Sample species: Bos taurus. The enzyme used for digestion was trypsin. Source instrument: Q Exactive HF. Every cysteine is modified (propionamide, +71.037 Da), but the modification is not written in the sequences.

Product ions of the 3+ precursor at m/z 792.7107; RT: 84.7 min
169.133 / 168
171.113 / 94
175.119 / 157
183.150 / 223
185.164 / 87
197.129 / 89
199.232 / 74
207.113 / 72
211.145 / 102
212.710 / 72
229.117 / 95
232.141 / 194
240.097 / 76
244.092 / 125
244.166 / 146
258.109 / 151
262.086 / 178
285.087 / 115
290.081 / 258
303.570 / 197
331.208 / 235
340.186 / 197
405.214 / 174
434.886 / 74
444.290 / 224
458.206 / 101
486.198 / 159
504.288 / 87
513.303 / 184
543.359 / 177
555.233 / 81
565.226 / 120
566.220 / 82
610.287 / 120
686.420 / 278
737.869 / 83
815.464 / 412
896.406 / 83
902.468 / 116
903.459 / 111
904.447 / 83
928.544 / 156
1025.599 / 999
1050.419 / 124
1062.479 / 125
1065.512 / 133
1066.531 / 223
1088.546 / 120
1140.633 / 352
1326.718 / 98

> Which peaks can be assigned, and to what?
175.119 [y1], 232.141 [y2], 331.208 [y3], 444.290 [y4], 543.359 [y5], 686.420 [y6], 815.464 [y7], 928.544 [y8], 1025.599 [y9], 513.303 [y9^2], 1140.633 [y10], 1326.718 [y11], 290.081 [b2], 486.198 [b4], 1050.419 [b9], 262.086 [a2], 458.206 [a4], 169.133 [int. PV-CO], 183.150 [int. PL-CO], 197.129 [int. PV], 211.145 [int. PL], 244.092 [int. NE], 340.186 [int. PLE]

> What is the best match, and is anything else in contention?
DCPVSSFNEWDPLEE(me)VIVGR
P(correct): 90%